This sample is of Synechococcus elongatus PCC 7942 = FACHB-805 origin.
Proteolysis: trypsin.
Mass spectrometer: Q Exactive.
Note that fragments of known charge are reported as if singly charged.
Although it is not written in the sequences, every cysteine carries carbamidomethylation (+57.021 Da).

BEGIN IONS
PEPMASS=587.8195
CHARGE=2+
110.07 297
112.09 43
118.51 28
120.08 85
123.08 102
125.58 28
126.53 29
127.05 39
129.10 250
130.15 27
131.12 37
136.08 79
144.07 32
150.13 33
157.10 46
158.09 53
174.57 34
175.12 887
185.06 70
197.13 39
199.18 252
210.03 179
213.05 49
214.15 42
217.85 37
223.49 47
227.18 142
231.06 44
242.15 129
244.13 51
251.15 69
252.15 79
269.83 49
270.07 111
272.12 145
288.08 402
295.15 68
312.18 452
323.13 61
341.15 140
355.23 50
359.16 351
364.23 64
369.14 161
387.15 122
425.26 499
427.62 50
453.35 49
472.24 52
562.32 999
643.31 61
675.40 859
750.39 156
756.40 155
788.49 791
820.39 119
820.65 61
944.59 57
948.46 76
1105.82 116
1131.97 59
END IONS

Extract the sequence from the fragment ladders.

Precursor m/z 587.8195 at 2+ works out to 1173.624 Da neutral mass.

Beginning at water plus a proton (19.018), read the y ions from the C-terminus:
y1 175.12: +156.10 = R
y2 312.18: +137.06 = H
y3 425.26: +113.08 = L/I
y4 562.32: +137.06 = H
y5 675.40: +113.08 = L/I
y6 788.49: +113.09 = L/I
y? 944.59: +156.10 = perhaps R, or G + V (order unknown)
Between the last y ion and the whole peptide (MH+): 230.04 = a mass that would fit D + D

For the b series, read from the N-terminus and start from a proton (1.007):
b2 231.06: +230.05 = a mass that would fit D + D
b3 288.08: +57.02 = G
b4 387.15: +99.07 = V
b? 750.39: +363.24 = an unassigned stretch
Interval from the last b ion to the full peptide (MH+ less H2O): 406.23 = an unassigned stretch

Sequence with mass gaps: <gap 230.05>GVLLHLHR. Read L as L or I.

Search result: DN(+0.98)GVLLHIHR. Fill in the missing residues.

230.05 = DN(+0.98) (calculated 230.054)
The whole peptide comes to 1173.625 Da, against 1173.624 measured.

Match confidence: high
Peak identities: y_4 at 562.32 | y_1 at 175.12 | y_5 at 675.40 | y_6 at 788.49 | y_3 at 425.26 | y_2 at 312.18 | b_3 at 288.08 | a_4 at 359.16 | imm. H at 110.07 | internal-LL-CO at 199.18 | internal-GV-CO at 129.10 | b_4-H2O at 369.14 | b_7 at 750.39 | internal-N(+0.98)GV at 272.12 | internal-LL at 227.18 | b_4 at 387.15 | b_3-H2O at 270.07 | internal-LH at 251.15 | y_2-NH3 at 295.15 | internal-LLH at 364.23 | y_8 at 944.59 | y_1-NH3 at 158.09 | b_2-H2O at 213.05 | internal-GV at 157.10 | b_2 at 231.06 | imm. R-NH3 at 112.09